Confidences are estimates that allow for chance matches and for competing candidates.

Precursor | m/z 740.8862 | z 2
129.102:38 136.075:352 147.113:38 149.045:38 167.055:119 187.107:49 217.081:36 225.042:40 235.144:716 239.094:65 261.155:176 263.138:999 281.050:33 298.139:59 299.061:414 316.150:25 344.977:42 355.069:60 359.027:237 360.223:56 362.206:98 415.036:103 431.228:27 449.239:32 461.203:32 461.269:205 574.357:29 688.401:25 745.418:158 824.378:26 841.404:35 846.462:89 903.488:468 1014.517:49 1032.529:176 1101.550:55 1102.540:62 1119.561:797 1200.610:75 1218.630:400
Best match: VYVSEGTGNITVNK (prob. 99%)
Modified residues: none; Calculated mass: 1479.7569 Da; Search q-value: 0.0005; Source protein: Small ribosomal subunit protein uS9 (rpsI, A0A1M6R974); Position in protein: 17-30; Order taken from the database: V1-Y2
Assigned peaks: 263.138 = b2, 1119.561 = y11, 235.144 = a2, 903.488 = y9, 1218.630 = y12, 136.075 = Imm-Y, 461.269 = y4, 261.155 = y2, 1032.529 = y10, 745.418 = y7, 362.206 = b3, 846.462 = y8, 1200.610 = y12-H2O, 1102.540 = y11-NH3, 298.139 = int. VSE-H2O, 360.223 = y3, 1101.550 = y11-H2O, 1014.517 = y10-H2O, 187.107 = int. VS, 147.113 = y1, 129.102 = y1-H2O, 217.081 = int. SE, 449.239 = b4, 574.357 = y5, 431.228 = b4-H2O, 688.401 = y6, 316.150 = int. VSE

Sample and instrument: The sample was prepared from Flavobacterium johnsoniae. The study asks which PorP/SprF-like shuttle proteins recognize Type B C-terminal domains (CTDs) of type IX secretion substrates in Flavobacterium johnsoniae. Strains producing sfGFP fused to various CTDs, or periplasmic sfGFP as a control, were cross-linked and anti-GFP pull-downs were analysed by label-free quantitative proteomics, with three biological replicates each injected three times. Experimental condition: strain: CJ1827 (streptomycin-resistant derivative of ATCC 17061); material: cell lysate; medium: Casitone Yeast Extract (CYE); extract: anti-GFP co-immunoprecipitation after DSSO cross-linking. The protease used was trypsin. Data were collected on Q Exactive Plus. The peak lists were processed by MaxQuant, which moves fragments of known charge to their 1+ m/z.